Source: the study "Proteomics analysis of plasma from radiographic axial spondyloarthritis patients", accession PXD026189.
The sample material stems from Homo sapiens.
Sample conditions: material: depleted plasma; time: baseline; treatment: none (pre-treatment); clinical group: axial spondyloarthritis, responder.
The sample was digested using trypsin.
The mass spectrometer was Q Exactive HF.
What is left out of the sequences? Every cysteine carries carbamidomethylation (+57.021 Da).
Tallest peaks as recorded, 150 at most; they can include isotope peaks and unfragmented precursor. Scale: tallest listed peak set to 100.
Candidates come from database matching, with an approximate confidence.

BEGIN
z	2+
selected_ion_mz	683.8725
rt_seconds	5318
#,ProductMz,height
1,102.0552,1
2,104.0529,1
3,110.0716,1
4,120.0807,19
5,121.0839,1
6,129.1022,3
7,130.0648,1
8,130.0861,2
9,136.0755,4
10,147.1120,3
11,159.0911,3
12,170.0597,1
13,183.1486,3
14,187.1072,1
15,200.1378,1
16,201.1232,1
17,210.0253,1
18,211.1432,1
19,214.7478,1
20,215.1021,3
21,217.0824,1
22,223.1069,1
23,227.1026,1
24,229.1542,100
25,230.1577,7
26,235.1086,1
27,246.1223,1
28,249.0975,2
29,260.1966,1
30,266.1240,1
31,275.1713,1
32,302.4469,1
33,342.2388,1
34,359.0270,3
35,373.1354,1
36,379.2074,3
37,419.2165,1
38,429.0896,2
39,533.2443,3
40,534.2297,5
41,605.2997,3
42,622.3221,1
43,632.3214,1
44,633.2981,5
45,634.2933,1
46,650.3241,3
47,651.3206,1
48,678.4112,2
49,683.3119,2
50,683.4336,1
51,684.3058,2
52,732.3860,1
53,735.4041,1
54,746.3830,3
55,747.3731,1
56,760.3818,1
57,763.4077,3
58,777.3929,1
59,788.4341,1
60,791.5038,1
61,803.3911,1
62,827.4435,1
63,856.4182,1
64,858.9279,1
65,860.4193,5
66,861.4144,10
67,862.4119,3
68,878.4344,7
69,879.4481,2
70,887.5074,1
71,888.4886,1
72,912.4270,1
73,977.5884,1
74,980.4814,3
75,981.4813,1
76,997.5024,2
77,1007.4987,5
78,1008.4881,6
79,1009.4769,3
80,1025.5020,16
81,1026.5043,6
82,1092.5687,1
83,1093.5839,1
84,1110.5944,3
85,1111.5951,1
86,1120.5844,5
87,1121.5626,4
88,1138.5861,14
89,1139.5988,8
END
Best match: QHLGDVLN[+0.9840]FLPL
Confidence in the match: 99%
Share of listed intensity explained: 76%; From protein: Complement C2 (C2, P06681); Protein positions: 741-752; Organism: Homo sapiens
Identified fragments: 110.0716 = immonium H, 120.0807 = immonium F, 121.0839 = immonium F M+1, 187.1072 = int(DV-CO), 211.1432 = y2-H2O, 215.1021 = int(DV), 229.1542 = y2, 230.1577 = y2 M+1, 249.0975 = b2-NH3, 266.1240 = b2, 342.2388 = y3, 379.2074 = b3, 533.2443 = b5-H2O, 534.2297 = b5-NH3, 633.2981 = b6-NH3, 650.3241 = b6, 746.3830 = b7-NH3, 763.4077 = b7, 860.4193 = b8-H2O, 861.4144 = b8-NH3, 862.4119 = b8-NH3 M+1, 878.4344 = b8, 997.5024 = a9, 1007.4987 = b9-H2O, 1025.5020 = b9, 1026.5043 = b9 M+1, 1110.5944 = a10, 1111.5951 = a10 M+1, 1120.5844 = b10-H2O, 1121.5626 = b10-NH3, 1138.5861 = b10, 1139.5988 = b10 M+1